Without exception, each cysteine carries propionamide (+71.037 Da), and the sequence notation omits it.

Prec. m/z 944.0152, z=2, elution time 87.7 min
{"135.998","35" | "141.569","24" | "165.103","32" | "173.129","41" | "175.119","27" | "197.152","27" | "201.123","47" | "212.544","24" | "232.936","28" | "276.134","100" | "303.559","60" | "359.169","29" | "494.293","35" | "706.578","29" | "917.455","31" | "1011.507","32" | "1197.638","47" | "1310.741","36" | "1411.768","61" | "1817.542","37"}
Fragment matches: y4 at 494.29; y10 at 1197.64; y11 +L at 1310.74; y12 +T at 1411.77; b2 +SI at 201.12; a2 at 173.13
What it could be:
  SIFQTLNTFLDLSLFK (0.90)
Modifications: none
Elemental formula: C90H139N19O25
Error: -1.6 ppm
Intensity explained: 34%
Backbone bonds with an ion: 5 of 15
Source protein: Monocarboxylate transporter 1 (SLC16A1, Q3MHW6)
Taxon: Bos taurus
Precursor neutral mass: 1886.016 Da
Order taken from the database: S1-I2, F3-Q4, N7-L12, S13-K16

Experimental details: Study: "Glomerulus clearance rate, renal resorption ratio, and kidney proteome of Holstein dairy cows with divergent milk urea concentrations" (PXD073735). Sample species: Bos taurus. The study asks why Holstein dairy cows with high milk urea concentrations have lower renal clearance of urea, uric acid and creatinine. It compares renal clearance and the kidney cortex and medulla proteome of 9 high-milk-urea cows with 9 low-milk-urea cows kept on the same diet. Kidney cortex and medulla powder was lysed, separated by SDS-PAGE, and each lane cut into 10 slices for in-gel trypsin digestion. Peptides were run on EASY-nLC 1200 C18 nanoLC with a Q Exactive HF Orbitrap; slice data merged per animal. Conditions of this sample: strain: German Holstein; material: kidney cortex and medulla; medium: total mixed ration, 15% crude protein. Enzymatic digestion was performed using trypsin. These spectra were measured on Q Exactive HF.